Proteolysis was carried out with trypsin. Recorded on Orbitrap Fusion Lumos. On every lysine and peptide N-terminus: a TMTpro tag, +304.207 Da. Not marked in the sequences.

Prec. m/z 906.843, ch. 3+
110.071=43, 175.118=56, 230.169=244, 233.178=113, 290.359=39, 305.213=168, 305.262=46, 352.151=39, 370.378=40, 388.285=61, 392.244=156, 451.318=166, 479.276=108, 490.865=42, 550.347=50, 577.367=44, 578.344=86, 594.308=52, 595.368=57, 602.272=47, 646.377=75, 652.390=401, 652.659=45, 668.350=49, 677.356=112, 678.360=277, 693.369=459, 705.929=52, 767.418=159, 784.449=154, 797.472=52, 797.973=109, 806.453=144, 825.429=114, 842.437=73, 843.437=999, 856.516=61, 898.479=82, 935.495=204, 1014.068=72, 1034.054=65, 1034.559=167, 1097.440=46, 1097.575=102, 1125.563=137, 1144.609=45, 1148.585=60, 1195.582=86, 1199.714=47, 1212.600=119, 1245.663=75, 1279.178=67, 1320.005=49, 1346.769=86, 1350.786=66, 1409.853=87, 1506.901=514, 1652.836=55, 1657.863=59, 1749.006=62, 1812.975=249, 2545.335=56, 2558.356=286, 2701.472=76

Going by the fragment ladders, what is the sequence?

With a charge of 3+, the precursor at m/z 906.843 amounts to 2717.507 Da as a neutral molecule.

y fragments, read from the C-terminus, starting with one water and one proton (19.018):
y1 451.318: +432.300 = K(+304.21)
y3 595.368: +144.050 = a gap that could be G + S
y4 652.390: +57.022 = G
y5 767.418: +115.028 = D
y6 1199.714: +432.296 = K(+304.21)
y8 1409.853: +210.139 = a gap that could be L/I + P
y9 1506.901: +97.048 = P
The last y ion falls 1211.61 short of MH+, which corresponds to an open gap

Reading the b ions from the N-terminus, with a proton (1.007) as the start:
b1 392.244: +391.237 = S with the terminal +304.21
b2 479.276: +87.032 = S
b3 578.344: +99.068 = V
b4 693.369: +115.025 = D
b5 806.453: +113.084 = L/I
b6 935.495: +129.042 = E
b7 1125.563: +190.068 = W(+3.99)
b8 1212.600: +87.037 = S

Result: SSVDLEW(kyn)SP[210.139 Da]KDG[144.050 Da]K, incomplete where a mass is shown. L is written for L/I.

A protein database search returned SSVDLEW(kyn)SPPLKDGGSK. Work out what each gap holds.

210.139: PL, 210.137 by calculation
144.050: GS, 144.053 by calculation
Its calculated mass is 2717.506 Da, and the precursor gives 2717.507.

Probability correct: 90%
Fragment ions: y9 1506.901 | b4 693.369 | y4 652.390 | b6 935.495 | tag ion 305.213 | y1 451.318 | y5 767.418 | b1 392.244 | b5 806.453 | b7 1125.563 | b8 1212.600 | b2 479.276 | a7 1097.575 | y8 1409.853 | b3 578.344 | b13 2+ 1034.054 | y3 595.368 | y10 2+ 797.472 | a3 550.347 | y6 1199.714